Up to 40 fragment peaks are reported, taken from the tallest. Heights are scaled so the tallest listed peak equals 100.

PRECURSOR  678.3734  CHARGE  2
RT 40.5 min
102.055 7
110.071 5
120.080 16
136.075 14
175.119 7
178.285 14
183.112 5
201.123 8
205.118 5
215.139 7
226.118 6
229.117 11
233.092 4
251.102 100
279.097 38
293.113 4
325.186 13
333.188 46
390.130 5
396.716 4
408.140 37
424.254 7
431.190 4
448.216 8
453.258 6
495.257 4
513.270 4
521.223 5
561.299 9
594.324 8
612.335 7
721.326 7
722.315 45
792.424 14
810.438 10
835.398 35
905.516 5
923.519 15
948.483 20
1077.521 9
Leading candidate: VPQVSTPTLVEVS
Match confidence: 90%
Elemental formula: C60H102N14O21 | Calculated mass: 1354.7344 Da | Matched intensity: 15% | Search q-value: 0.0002 | Precursor neutral mass: 1354.732 Da
Fragment matches:
102.055: E immonium
205.118: y2
325.186: b3
424.254: b4
594.324: b6-H2O
612.335: b6
792.424: b8-H2O
810.438: b8
905.516: b9-H2O
923.519: b9

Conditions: Sample organism: Homo sapiens. Recorded for this sample: material: conditioned medium; strain: follower subpopulation. The proteins had been digested by trypsin. Tandem mass spectra were obtained on Thermo Orbitrap Fusion Lumos Tribrid by means of HCD fragmentation.